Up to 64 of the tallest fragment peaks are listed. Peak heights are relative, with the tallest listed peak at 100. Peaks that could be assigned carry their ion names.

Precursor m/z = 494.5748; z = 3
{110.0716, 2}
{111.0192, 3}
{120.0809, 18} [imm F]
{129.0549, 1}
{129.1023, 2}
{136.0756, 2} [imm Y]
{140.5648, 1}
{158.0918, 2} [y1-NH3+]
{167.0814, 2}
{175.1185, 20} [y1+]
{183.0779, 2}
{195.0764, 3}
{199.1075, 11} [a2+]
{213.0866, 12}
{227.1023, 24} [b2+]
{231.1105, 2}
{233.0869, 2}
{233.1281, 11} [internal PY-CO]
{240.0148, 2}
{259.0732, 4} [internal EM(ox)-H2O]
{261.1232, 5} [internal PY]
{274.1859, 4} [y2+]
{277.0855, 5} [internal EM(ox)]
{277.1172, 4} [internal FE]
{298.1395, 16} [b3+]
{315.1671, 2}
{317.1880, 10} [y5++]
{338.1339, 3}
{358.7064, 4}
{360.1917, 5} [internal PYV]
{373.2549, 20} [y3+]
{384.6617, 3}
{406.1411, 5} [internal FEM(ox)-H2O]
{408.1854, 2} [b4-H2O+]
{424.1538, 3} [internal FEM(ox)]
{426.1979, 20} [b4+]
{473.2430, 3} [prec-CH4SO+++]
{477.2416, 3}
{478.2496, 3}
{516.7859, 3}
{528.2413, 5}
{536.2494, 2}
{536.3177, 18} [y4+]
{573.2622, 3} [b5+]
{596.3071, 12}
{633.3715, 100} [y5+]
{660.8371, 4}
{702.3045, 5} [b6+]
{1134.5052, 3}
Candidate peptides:
1) PEAQFEM(ox)PYVVR (confidence 0.99)
Chemical formula: C67H100N16O20S | Mass error: +0.4 ppm | Intensity explained: 79% | Cleavages seen: 10 of 11 | Protein: Protein arginine N-methyltransferase 5 (PRMT5, O14744) | Protein positions: 494-505 | Taxon: Homo sapiens | Measured neutral mass: 1480.703 Da | Stretches of unproven order: P1-E2

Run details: Organism of origin: Homo sapiens. Fragmentation type: HCD.